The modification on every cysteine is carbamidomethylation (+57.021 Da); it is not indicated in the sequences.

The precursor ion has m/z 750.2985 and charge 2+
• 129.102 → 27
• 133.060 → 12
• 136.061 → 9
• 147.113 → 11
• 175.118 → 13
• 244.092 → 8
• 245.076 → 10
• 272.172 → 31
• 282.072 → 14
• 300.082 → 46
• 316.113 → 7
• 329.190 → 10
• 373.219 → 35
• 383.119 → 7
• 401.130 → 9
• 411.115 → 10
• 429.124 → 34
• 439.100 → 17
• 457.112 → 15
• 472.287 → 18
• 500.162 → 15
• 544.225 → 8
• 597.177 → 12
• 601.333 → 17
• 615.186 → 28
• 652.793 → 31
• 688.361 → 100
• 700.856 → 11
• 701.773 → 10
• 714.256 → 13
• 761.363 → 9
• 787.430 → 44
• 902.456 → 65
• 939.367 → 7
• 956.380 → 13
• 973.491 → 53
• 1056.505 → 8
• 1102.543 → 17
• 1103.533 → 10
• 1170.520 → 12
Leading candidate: S(+79.97)DDEADVSEVTPR
Confidence: 99%
PTMs: phosphorylation on S1 | Precursor error: -0.0 ppm | Share of listed intensity explained: 66% | Cleavages seen: 10 of 12 | Termini: one end was not made by the enzyme | Residues the ladder does not order: S1-D3
Peak assignments: 175.12 -> y1+, 245.08 -> internal DE, 272.17 -> y2+, 300.08 -> b3-H3PO4+, 316.11 -> internal DEA, 373.22 -> y3+, 429.12 -> b4-H3PO4+, 472.29 -> y4+, 500.16 -> b5-H3PO4+, 601.33 -> y5+, 615.19 -> b6-H3PO4+, 688.36 -> y6+, 714.26 -> b7-H3PO4+, 787.43 -> y7+, 902.46 -> y8+, 973.49 -> y9+, 1102.54 -> y10+

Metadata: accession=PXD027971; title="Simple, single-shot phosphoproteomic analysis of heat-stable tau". Organisms in this study: Macaca mulatta and Rattus norvegicus. Heat-stable (boiled, high salt, beta-mercaptoethanol) brain lysate; DTT or TCEP reduction, iodoacetamide alkylation, trypsin digestion, C18 desalting; total or TiO2-enriched phosphopeptides; nanoAcquity C18 140 min gradient, Q Exactive Plus, top-20 DDA HCD. Experimental condition: material: dorsolateral prefrontal cortex; time: 15.5 years of age; age group: young; extract: heat-stable fraction, TiO2 phosphopeptide enrichment. Digestion: trypsin.